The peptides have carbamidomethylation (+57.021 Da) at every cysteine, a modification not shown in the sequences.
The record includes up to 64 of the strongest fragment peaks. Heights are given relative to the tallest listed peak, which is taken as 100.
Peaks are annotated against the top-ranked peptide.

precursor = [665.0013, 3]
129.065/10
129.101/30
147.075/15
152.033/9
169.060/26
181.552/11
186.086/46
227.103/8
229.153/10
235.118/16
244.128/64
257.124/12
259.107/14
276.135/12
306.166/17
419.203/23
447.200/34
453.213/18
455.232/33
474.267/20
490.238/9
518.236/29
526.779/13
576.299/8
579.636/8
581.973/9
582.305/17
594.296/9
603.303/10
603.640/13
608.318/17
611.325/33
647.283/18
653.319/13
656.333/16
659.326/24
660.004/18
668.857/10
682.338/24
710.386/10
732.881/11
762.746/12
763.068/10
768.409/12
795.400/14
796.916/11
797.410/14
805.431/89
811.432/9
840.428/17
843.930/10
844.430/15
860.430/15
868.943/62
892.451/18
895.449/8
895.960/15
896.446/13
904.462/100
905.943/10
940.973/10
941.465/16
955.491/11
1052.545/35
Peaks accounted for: 129.065 int(AG) | 169.060 b2-NH3 | 186.086 b2 | 257.124 b3 | 306.166 y5++ | 474.267 y4 | 526.779 y10++ | 594.296 y5-NH3 | 611.325 y5 | 659.326 prec-NH3+++ | 668.857 y12++ | 710.386 y6 | 732.881 y13++ | 796.916 y14++ | 811.432 y7 | 840.428 y15++ | 860.430 y16-NH3++ | 868.943 y16++ | 895.449 y17-H2O++ | 904.462 y17++ | 941.465 b9 | 955.491 y9 | 1052.545 y10
Putative peptide: GQAGSQQRQPGSTVHGRLE
Match confidence: 99%
Close rivals: n/a
Mods: none
Elemental formula: C80H133N31O29
Theoretical neutral mass: 1991.9885 Da
Error: -3.2 ppm
Share of listed intensity explained: 41%
Cleavages seen: 12 of 18
Protein: Filaggrin-2 (FLG2, Q5D862)

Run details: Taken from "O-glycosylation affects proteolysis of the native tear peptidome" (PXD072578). In terms of species, the sample is from Homo sapiens. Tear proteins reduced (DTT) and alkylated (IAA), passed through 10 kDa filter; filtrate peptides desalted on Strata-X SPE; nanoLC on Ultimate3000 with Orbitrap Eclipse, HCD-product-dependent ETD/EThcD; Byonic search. The sample: material: tear fluid; extract: endogenous peptides (10 kDa filtrate). There was no protease digestion in this experiment. Recorded with HCD fragmentation (instrument: Orbitrap Eclipse).